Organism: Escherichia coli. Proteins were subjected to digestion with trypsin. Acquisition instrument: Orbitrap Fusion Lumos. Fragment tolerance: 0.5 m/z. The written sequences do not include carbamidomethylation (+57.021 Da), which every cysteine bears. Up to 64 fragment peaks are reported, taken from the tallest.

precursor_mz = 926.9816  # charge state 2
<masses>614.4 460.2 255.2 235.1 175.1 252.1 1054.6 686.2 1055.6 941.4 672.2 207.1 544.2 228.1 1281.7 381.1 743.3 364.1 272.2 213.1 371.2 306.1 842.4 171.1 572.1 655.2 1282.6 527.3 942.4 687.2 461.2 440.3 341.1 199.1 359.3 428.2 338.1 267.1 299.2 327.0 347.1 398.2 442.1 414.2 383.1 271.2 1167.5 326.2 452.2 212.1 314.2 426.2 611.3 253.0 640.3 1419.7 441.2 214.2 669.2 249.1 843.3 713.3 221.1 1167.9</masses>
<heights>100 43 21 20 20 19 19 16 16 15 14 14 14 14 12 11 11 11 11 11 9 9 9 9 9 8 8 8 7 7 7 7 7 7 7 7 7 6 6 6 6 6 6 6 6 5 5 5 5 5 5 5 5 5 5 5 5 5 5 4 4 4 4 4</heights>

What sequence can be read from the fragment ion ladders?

The neutral mass is 1851.949 Da for the 2+ precursor at m/z 926.9816.

The y series goes from the C-terminus, and its starting value is water plus a proton (19.018):
y1 175.1: +156.1 = R
y2 272.2: +97.1 = P
y3 359.3: +87.1 = S
y4 460.2: +100.9 = T
y6 672.2: +212.0 = possibly D + P, or L/I + V
y7 743.3: +71.1 = A
y8 842.4: +99.1 = V
y9 941.4: +99.0 = V
y10 1054.6: +113.2 = L/I
y12 1281.7: +227.1 = possibly A + R, or K/Q + V, or L/I + N
Final y -> MH+: 571.3 = a gap that this step does not resolve

b series, reading in from the N-terminus, initial value a proton (1.007):
b2 235.1: +234.1 = possibly A + Y, or F + S, or H + P, or M(+15.99) + S
b3 306.1: +71.0 = A
b5 572.1: +266.0 = possibly E + H
b6 686.2: +114.1 = N

b 686.2 plus y 1054.6 differs from the neutral mass plus two protons by 113.2 = L/I

These singly charged ions give only part of the sequence: <gap 234.1>A<gap 266.0>NLLVVA<gap 212.0>TSPR. Mass does not tell L from I, so L stands for either.

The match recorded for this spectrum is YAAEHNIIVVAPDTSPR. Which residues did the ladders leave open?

- YA: calculated 234.100, observed 234.1
- EH: calculated 266.102, observed 266.0
- PD: calculated 212.080, observed 212.0
Total: 1851.948 Da calculated, 1851.949 Da from the precursor.

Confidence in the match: 99%
What each peak is:
| m/z | ion |
|---|---|
| 175.1 | y(1) |
| 207.1 | a(2) |
| 235.1 | b(2) |
| 255.2 | y(2)-17 |
| 272.2 | y(2) |
| 306.1 | b(3) |
| 341.1 | y(3)-18 |
| 359.3 | y(3) |
| 442.1 | y(4)-18 |
| 460.2 | y(4) |
| 461.2 | y(4) isotope |
| 544.2 | a(5) |
| 572.1 | b(5) |
| 655.2 | y(6)-17 |
| 669.2 | b(6)-17 |
| 672.2 | y(6) |
| 686.2 | b(6) |
| 687.2 | b(6) isotope |
| 743.3 | y(7) |
| 842.4 | y(8) |
| 843.3 | y(8) isotope |
| 941.4 | y(9) |
| 942.4 | y(9) isotope |
| 1054.6 | y(10) |
| 1281.7 | y(12) |
| 1282.6 | y(12) isotope |